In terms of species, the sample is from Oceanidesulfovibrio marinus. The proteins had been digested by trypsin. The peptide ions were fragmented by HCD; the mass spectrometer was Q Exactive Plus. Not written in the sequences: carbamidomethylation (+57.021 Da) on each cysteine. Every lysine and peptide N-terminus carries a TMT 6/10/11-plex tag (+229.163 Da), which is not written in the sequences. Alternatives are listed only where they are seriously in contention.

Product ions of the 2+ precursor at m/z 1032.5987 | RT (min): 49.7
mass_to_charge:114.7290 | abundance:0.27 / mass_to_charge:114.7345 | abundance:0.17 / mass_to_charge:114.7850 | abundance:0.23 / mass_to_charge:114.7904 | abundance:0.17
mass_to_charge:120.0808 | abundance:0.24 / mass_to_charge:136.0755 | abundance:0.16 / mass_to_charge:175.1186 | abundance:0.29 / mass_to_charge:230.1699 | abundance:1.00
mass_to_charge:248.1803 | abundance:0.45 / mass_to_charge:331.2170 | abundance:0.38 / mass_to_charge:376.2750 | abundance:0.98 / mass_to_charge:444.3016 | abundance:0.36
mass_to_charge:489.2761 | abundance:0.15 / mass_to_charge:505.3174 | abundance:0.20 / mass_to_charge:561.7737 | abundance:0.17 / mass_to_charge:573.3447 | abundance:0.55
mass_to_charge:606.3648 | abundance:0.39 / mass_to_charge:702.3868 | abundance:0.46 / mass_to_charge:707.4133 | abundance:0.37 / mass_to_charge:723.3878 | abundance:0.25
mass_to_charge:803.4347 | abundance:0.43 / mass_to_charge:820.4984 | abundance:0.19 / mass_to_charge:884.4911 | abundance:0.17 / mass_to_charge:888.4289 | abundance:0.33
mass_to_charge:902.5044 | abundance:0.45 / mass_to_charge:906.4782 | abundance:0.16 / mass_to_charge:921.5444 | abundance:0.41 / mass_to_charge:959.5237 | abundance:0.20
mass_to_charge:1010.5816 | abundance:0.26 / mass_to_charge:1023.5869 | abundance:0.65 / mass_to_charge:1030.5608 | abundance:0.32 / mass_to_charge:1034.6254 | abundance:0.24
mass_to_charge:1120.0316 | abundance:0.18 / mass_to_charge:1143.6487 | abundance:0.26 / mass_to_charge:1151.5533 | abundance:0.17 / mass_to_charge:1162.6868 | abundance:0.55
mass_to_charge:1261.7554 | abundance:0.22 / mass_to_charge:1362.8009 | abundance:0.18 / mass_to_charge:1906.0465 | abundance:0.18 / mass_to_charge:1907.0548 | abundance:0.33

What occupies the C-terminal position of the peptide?
K, lysine.

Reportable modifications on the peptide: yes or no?
No.

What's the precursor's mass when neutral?
2063.183 Da, which is the difference m/z − 1.00728 multiplied by 2.

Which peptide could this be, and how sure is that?
TLEETVGALTLTTEK
Confidence: confident
Lower-ranked matches: n/a

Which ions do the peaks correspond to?
  230.1699 whole tag
  331.2170 b1
  376.2750 y1
  444.3016 b2
  505.3174 y2
  573.3447 b3
  606.3648 y3
  702.3868 b4
  707.4133 y4
  803.4347 b5
  820.4984 y5
  884.4911 b6-H2O
  902.5044 b6
  921.5444 y6
  959.5237 b7
  1023.5869 precursor-H2O^2+
  1030.5608 b8
  1034.6254 y7
  1143.6487 b9
  1162.6868 y9
  1261.7554 y10
  1362.8009 y11

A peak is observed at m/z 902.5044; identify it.
mz=902.5044; ion=b6; description=the first 6 residues (TLEETV), charge 1+